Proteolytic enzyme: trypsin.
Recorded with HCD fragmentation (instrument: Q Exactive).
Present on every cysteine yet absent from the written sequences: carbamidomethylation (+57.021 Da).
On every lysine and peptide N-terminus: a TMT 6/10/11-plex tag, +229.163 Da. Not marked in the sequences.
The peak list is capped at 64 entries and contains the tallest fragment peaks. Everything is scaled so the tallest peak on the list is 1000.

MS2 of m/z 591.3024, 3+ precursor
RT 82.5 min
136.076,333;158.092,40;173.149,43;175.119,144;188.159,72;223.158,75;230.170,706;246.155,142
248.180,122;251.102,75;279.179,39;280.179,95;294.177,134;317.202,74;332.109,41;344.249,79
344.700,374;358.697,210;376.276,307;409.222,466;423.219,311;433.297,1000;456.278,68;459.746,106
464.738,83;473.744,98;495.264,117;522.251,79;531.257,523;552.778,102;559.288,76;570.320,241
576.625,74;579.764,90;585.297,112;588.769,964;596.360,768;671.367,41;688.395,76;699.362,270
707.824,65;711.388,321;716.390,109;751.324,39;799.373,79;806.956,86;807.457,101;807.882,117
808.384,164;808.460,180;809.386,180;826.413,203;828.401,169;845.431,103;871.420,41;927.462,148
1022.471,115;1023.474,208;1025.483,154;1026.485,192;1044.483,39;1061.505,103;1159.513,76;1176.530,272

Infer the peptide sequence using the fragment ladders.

The precursor ion (m/z 591.3024, charge 3+) has a neutral mass of 1770.885 Da.

The y-ion series, read from the C-terminus, with a start of 19.018 (water plus a proton):
y1 376.276: +357.258 = K(+229.16)
y2 433.297: +57.021 = G
y3 596.360: +163.063 = Y
y4 711.388: +115.028 = D
y5 826.413: +115.025 = D
y6 927.462: +101.049 = T
Intact peptide (MH+) less the final y ion: 844.43 = an unread stretch

The b series is read from the N-terminus and starts from a proton (1.007):
b? 716.390: +715.383 = an unread stretch
b? 845.431: +129.041 = E
b? 1061.505: +216.074 = a mass that would fit D + T, or E + S
b? 1176.530: +115.025 = D
Delta (MH+ - H2O - last b): 577.35 = an unread stretch

Reading, N- to C-terminus: <715.383>ETDDYGK (unresolved stretches are given as masses).

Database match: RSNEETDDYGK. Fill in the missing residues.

715.383 = [TMT6plex]-RSNE (calculated 715.382)
Peptide mass: 1770.879 Da (calculated).

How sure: 99%
Ion assignments: y2 433.297, b8++ 588.769, y3 596.360, cleaved tag 230.170, b7++ 531.257, Imm-Y 136.076, y4 711.388, b5++ 423.219, y1 376.276, b8 1176.530, b4-NH3 699.362, b3-NH3 570.320, b4++ 358.697, y5 826.413, y5-NH3 809.386, b5-NH3 828.401, y6 927.462, b3++ 294.177, parent-H2O+++ 585.297, b4 716.390, b7 1061.505, b5 845.431, b6++ 473.744, b8-H2O++ 579.764, b6-H2O++ 464.738, b7-H2O++ 522.251, b8-NH3 1159.513, a4 688.395, b2-NH3 456.278, TDD internal 332.109, b7-NH3 1044.483